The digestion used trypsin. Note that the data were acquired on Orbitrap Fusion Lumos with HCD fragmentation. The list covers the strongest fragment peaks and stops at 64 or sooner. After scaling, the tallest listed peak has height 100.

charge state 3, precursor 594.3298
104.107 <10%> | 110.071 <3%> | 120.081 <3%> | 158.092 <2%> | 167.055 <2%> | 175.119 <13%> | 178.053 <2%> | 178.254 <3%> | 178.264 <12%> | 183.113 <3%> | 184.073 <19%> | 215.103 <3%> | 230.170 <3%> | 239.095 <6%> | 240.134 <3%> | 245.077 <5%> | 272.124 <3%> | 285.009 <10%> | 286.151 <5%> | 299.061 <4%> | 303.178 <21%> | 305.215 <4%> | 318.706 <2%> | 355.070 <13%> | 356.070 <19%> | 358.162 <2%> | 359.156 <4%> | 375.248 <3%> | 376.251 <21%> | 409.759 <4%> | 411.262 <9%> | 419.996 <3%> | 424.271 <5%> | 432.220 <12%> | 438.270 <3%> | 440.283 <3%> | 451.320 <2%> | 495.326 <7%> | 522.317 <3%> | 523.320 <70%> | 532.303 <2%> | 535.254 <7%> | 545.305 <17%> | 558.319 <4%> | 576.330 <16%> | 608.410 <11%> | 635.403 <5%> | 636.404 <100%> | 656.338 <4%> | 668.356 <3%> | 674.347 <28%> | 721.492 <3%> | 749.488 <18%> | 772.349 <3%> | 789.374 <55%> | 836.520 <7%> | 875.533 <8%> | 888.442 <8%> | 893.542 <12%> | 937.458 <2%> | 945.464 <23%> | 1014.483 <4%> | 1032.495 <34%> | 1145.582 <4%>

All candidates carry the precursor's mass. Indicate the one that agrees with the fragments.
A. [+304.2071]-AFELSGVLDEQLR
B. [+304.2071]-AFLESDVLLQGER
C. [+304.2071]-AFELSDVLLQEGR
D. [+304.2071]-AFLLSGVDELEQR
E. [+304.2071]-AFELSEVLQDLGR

The answer is D. Matches (b and y ions) = 4 for A, 5 for B, 3 for C, 16 for D and 3 for E.

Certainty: almost certain
Labelled peaks: 175.119: y1 +R | 303.178: y2 +Q | 432.220: y3 +E | 545.305: y4 +L | 674.347: y5 +E | 789.374: y6 +D | 888.442: y7 +V | 945.464: y8 +G | 1032.495: y9 +S | 1145.582: y10 +L | 376.251: b1 +[+304.2071]-A | 523.320: b2 +F | 636.404: b3 +L | 749.488: b4 +L | 836.520: b5 +S | 893.542: b6 +G | 158.092: y1-NH3 | 286.151: y2-NH3 | 656.338: y5-H2O | 772.349: y6-NH3 | 1014.483: y9-H2O | 875.533: b6-H2O | 495.326: a2 | 608.410: a3 | 721.492: a4 | 215.103: int. VD | 245.077: int. DE | 272.124: int. GVD | 358.162: int. DEL | 359.156: int. SGVD | 120.081: immonium F | 305.215: tag ion